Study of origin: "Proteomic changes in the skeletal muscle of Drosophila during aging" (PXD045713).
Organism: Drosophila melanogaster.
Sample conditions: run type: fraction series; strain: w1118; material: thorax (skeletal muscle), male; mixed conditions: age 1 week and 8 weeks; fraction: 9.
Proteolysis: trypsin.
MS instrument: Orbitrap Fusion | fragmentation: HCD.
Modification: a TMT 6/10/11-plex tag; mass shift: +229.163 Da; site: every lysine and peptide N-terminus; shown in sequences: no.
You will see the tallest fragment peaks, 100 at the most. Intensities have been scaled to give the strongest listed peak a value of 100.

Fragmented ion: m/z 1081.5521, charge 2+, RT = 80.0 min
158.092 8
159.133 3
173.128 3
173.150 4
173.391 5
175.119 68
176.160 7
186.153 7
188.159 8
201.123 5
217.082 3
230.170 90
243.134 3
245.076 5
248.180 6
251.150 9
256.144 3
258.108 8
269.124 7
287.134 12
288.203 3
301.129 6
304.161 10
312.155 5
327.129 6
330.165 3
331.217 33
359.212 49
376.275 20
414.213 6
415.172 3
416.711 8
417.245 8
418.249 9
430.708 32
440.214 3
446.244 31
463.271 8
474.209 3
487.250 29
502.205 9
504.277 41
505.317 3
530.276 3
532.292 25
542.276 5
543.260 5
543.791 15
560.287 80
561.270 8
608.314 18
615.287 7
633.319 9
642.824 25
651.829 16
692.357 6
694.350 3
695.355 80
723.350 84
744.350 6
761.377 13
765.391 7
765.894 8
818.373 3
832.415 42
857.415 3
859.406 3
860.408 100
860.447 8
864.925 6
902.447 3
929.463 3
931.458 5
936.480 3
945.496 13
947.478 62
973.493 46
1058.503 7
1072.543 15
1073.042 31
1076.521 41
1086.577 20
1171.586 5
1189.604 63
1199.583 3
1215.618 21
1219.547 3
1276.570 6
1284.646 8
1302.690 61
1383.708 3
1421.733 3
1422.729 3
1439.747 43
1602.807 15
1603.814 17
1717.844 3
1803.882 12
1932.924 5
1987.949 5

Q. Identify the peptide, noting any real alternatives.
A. ESNYHLLESVQESLER
ID confidence: 0.99

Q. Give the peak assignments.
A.
ion	m/z
y1-NH3+	158.092
internal-SL-CO	173.128
y1+	175.119
internal-SL	201.123
internal-ES	217.082
tag ion	230.170
internal-LE	243.134
internal-HL	251.150
internal-QE	258.108
y2-NH3+	287.134
internal-YH	301.129
y2+	304.161
internal-LES-H2O	312.155
internal-LES	330.165
a1+	331.217
b1+	359.212
internal-YHL	414.213
internal-NYH	415.172
y3+	417.245
a2+	418.249
b2+	446.244
y4-NH3+	487.250
internal-SNYH	502.205
y4+	504.277
a3+	532.292
b3-H2O+	542.276
b3-NH3+	543.260
b3+	560.287
b8++	608.314
y5+	633.319
b9-H2O++	642.824
b9++	651.829
b10-H2O++	692.357
a4+	695.355
b4+	723.350
y6-NH3+	744.350
y6+	761.377
b11++	765.391
b11++ 13C	765.894
a5+	832.415
b5+	860.408
y7+	860.447
y15++	902.447
y8-H2O+	929.463
a6+	945.496
y8+	947.478
b6+	973.493
y9-H2O+	1058.503
precursor-H2O++	1072.543
precursor-NH3++	1073.042
y9+	1076.521
b7+	1086.577
y10-H2O+	1171.586
y10+	1189.604
b8+	1215.618
b9-H2O+	1284.646
y11+	1302.690
b10-H2O+	1383.708
y12-H2O+	1421.733
y12-NH3+	1422.729
y12+	1439.747
y13+	1602.807
y13+ 13C	1603.814
y15+	1803.882